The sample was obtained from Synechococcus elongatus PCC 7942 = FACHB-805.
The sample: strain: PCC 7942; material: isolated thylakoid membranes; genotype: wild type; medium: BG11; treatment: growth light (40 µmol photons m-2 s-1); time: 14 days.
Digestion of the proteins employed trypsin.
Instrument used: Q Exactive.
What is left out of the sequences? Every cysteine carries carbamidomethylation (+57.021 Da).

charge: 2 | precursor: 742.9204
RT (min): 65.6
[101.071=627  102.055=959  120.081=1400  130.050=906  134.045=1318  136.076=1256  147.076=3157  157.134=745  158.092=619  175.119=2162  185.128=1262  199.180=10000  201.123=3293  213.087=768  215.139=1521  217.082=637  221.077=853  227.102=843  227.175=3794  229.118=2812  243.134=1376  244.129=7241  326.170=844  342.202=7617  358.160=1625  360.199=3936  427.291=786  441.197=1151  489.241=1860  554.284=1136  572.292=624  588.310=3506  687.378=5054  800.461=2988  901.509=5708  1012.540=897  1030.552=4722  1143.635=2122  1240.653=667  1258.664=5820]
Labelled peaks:
199.180: a(2)
342.202: b(3)
1258.664: y(11)
901.509: y(8)
687.378: y(6)
1030.552: y(9)
360.199: y(3)
227.175: b(2)
588.310: y(5)
201.123: int ID-CO
800.461: y(7)
229.118: int ID
175.119: y(1)
1143.635: y(10)
489.241: y(4)
358.160: int DLE
215.139: int TL
243.134: int LE
102.055: imm E
1012.540: y(9)-H2O
1240.653: y(11)-H2O
101.071: imm Q
158.092: y(1)-NH3
Peptide matches: {"LIDLETLVVEGQR": "confident"}
Mods: none; Elemental formula: C65H113N17O22; Monoisotopic mass: 1483.8246 Da; Matched intensity: 75%; Specificity: one end was not made by the enzyme